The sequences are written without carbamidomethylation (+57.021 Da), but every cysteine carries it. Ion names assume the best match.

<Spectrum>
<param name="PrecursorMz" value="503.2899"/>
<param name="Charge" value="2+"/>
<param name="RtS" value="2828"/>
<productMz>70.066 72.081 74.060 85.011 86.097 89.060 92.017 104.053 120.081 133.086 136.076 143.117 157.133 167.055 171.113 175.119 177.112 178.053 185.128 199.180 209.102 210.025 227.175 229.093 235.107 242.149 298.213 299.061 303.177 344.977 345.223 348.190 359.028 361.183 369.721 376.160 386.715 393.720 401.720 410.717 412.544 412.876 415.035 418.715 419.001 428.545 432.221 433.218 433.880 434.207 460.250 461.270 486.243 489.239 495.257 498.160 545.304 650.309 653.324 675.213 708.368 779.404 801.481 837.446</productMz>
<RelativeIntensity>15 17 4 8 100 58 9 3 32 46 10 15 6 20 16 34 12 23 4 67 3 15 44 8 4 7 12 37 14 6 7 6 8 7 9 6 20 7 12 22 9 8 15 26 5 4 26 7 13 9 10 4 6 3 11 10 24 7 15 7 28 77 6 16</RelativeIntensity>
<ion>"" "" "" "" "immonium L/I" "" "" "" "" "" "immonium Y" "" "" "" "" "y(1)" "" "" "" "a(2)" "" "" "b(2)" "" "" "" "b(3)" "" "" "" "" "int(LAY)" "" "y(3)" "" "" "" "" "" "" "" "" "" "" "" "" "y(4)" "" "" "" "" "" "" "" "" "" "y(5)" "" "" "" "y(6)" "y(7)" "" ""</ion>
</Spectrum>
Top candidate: LLAYLAADR (confidence 99%)
Mods: none | Formula: C46H76N12O13 | Calculated monoisotopic mass: 1004.5655 Da | Precursor mass error: -0.2 ppm | Backbone bonds with an ion: 6 of 8 | Organism: Synechocystis sp. | Precursor neutral mass: 1004.565 Da

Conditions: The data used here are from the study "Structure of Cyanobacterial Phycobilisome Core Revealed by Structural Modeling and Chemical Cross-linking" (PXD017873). The sample was taken from Synechocystis sp. PCC 6803 substr. GT-S. The protease here was trypsin. Acquired on Q Exactive HF.